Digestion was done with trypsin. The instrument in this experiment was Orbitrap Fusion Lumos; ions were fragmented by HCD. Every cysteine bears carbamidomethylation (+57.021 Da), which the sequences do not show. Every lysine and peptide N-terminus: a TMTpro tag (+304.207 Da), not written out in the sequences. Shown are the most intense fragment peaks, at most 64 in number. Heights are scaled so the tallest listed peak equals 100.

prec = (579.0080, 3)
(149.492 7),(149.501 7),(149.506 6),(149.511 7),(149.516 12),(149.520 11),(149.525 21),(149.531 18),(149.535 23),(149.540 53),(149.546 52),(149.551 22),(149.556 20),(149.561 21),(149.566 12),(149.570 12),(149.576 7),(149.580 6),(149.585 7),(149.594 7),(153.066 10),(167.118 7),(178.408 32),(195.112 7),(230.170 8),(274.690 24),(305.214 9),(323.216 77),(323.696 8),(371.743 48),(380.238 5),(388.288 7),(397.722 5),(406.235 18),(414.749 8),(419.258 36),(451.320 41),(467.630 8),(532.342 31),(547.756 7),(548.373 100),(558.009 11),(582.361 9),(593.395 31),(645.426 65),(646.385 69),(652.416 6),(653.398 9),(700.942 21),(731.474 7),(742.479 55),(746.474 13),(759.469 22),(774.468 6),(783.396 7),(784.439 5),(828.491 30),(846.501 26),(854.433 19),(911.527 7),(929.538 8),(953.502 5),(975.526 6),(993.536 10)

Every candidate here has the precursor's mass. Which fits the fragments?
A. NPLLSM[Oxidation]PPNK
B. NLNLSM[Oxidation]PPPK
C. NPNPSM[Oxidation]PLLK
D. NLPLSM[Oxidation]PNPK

Candidate B. In terms of matched b and y ions, the counts are 6 for A, 13 for B, 2 for C and 9 for D.

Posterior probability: 0.99
Ion assignments:
451.32  y1 +K
548.37  y2 +P
274.69  y2++
645.43  y3 +P
323.22  y3++
742.48  y4 +P
371.74  y4++
419.26  b1 +N
532.34  b2 +L
646.39  b3 +N
759.47  b4 +L
846.50  b5 +S
993.54  b6 +M[Oxidation]
828.49  b5-H2O
929.54  b6-CH4SO
975.53  b6-H2O
731.47  a4
167.12  int(PP-CO)
195.11  int(PP)
305.21  whole tag